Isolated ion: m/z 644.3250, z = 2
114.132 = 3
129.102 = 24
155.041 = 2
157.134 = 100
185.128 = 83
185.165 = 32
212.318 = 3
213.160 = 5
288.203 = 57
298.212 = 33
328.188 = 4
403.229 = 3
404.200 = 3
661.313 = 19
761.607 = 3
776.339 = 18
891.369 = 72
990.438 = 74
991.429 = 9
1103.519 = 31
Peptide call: AIIVDDEEDIR (high)
Mods: none
Chemical formula: C54H90N14O22
Precursor mass error: +0.0 ppm
Intensity explained: 92%
Cleavages seen: 7 of 10
Measured neutral mass: 1286.635 Da
Marked peaks: 157.134 is a2 | 185.128 is b2 | 185.165 is internal IV-CO | 213.160 is internal IV | 288.203 is y2 | 298.212 is b3 | 328.188 is internal IVD | 403.229 is y3 | 661.313 is y5 | 776.339 is y6 | 891.369 is y7 | 990.438 is y8 | 1103.519 is y9

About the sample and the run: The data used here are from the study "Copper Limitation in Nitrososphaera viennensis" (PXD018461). Species of origin: Nitrososphaera viennensis EN76. Conditions of this sample: strain: EN76; material: cells; treatment: copper limitation (TETA chelator); time: 13 days; extract: TRIzol protein extract. The sample was digested using trypsin. The mass spectrometer used for acquisition was Q Exactive Plus. Note that fragments of known charge are reported as if singly charged.